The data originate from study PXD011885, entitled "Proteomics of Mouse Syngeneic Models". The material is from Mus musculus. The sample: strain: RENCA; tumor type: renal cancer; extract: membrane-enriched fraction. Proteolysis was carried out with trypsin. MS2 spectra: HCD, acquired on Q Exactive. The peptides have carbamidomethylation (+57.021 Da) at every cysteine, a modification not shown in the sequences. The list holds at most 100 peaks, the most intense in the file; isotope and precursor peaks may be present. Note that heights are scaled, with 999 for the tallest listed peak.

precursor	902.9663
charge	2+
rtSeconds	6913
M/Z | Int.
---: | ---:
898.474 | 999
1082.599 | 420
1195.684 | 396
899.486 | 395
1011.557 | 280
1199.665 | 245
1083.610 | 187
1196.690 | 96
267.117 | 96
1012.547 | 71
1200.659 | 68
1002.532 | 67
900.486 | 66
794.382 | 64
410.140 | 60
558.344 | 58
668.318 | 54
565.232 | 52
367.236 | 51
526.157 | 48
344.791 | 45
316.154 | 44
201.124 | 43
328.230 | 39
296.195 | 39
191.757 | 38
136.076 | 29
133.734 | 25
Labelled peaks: [(558.344, "y5"), (898.474, "y8"), (1011.557, "y9"), (1082.599, "y10"), (1195.684, "y11"), (410.140, "b3"), (794.382, "b7"), (267.117, "a2"), (201.124, "internal SL"), (316.154, "internal DSL"), (136.076, "Y immonium"), (1083.610, "y10 iso1"), (1196.690, "y11 iso1")]
Peptide call: MYDSLLALPQDLQAAR
Reliability: probable
Next best: nothing close
Mods: none; Molecular formula: C79H129N21O25S; Monoisotopic mass: 1803.9189 Da; Error: -0.5 ppm; Matched intensity: 68%; Cleavages seen: 6 of 15; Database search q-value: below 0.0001; Protein match: Claudin-3 (Cldn3, Q9Z0G9); Protein's organism: Mus musculus